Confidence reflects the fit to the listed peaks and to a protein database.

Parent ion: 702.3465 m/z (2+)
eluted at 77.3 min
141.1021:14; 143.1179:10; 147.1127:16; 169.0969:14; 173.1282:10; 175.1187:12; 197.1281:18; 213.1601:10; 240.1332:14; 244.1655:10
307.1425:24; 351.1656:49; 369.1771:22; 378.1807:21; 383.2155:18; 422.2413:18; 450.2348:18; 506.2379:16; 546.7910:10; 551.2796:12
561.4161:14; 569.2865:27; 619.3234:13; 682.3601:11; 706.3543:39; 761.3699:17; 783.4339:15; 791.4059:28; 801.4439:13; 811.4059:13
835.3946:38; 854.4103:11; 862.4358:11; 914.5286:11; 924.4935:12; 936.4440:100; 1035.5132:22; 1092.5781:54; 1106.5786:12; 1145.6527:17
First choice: (-17.03)-QIGSVTESLQAC(+57.02)K [toss-up]; else (-17.03)-QIGSVTESIQAC(+57.02)K [toss-up]
What each peak is under the best match: y1 at 147.1127 | a2 at 197.1281 | y2 at 307.1425 | b4-H2O at 351.1656 | b4 at 369.1771 | y3 at 378.1807 | b5-H2O at 450.2348 | y4 at 506.2379 | b6-H2O at 551.2796 | b6 at 569.2865 | y5 at 619.3234 | y6 at 706.3543 | y7 at 835.3946 | y8 at 936.4440 | y9 at 1035.5132

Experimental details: Species sampled: Homo sapiens. Sample details: strain: NB4; material: cells; medium: RPMI-1640; method: label-free nanoLC-MS/MS, Q Exactive, Top10 HCD. Fragmentation technique: HCD.